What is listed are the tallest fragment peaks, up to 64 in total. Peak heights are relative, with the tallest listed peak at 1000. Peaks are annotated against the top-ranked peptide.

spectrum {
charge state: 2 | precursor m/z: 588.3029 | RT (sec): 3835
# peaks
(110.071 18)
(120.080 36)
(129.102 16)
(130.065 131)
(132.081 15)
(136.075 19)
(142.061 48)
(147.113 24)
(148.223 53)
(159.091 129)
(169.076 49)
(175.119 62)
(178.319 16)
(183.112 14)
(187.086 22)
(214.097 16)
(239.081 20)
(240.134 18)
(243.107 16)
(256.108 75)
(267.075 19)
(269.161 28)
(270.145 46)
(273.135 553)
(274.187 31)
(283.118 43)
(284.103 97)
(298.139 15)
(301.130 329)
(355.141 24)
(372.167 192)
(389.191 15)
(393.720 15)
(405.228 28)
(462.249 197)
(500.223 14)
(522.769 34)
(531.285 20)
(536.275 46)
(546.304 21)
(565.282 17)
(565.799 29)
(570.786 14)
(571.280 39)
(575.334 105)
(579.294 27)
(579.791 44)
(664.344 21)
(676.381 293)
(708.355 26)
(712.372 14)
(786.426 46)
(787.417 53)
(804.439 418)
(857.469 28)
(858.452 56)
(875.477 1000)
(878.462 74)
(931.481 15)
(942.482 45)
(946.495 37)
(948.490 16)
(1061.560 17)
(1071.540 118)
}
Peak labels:
175.119 → y1 +R
274.187 → y2 +V
405.228 → y3 +M
462.249 → y4 +G
575.334 → y5 +L
676.381 → y6 +T
804.439 → y7 +Q
875.477 → y8 +A
1061.560 → y9 +W
531.285 → y9^2
301.130 → b2 +NW
372.167 → b3 +A
500.223 → b4 +Q
786.426 → y7-18
787.417 → y7-17
393.720 → y7-18^2
857.469 → y8-18
858.452 → y8-17
522.769 → y9-17^2
283.118 → b2-18
284.103 → b2-17
355.141 → b3-17
273.135 → a2
579.294 → precursor-18^2
579.791 → precursor-17^2
159.091 → imm W
Peptide call: NWAQTLGMVR - almost certain, 99%
Modifications: none; Bonds covered: 9 of 9; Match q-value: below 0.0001; Specificity: one end was not made by the enzyme

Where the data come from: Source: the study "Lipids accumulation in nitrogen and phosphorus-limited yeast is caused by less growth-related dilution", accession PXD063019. Organisms in this study: Yarrowia lipolytica and Rhodotorula toruloides. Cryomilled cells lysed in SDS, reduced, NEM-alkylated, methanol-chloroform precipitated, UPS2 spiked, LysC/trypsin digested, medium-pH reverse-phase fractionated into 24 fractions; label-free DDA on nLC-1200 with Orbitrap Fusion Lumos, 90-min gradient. Recorded for this sample: strain: IFO0880; material: cells; method: label-free data-dependent acquisition, Orbitrap Fusion Lumos. The digesting enzyme was trypsin. Spectra were acquired by HCD fragmentation.